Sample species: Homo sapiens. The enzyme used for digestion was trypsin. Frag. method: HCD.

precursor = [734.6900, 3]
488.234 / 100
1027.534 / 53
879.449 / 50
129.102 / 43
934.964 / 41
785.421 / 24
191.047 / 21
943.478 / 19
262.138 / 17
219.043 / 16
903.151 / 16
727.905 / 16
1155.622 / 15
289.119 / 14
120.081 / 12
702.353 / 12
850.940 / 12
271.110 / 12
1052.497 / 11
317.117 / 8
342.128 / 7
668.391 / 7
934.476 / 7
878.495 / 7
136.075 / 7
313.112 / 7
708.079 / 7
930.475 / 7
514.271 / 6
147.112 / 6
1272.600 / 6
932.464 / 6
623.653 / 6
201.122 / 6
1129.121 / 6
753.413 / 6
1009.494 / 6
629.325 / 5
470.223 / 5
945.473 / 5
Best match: (ac)-NC(cam)QGMDSVIKPLDTIPEDK
Certainty: probable, 90%
Close rivals: none close
PTMs: acetylation on the N-terminus and carbamidomethylation on C2
Calculated monoisotopic mass: 2201.0344 Da
Precursor error: +6.2 ppm
Share of listed intensity explained: 68%
From protein: Cyclin-dependent kinase 14 (CDK14, O94921)
Neutral mass: 2201.048 Da
Explained peaks: 129.102 [y1-18] | 147.112 [y1] | 262.138 [y2] | 342.128 [int PED] | 470.223 [y4-18] | 488.234 [y4] | 514.271 [y9^2] | 629.325 [y17^3] | 727.905 [y13^2] | 785.421 [y14^2] | 850.940 [y15^2] | 879.449 [y16^2] | 930.475 [y8] | 934.476 [y17-18^2] | 934.964 [y17-17^2] | 943.478 [y17^2] | 1027.534 [y9] | 1155.622 [y10]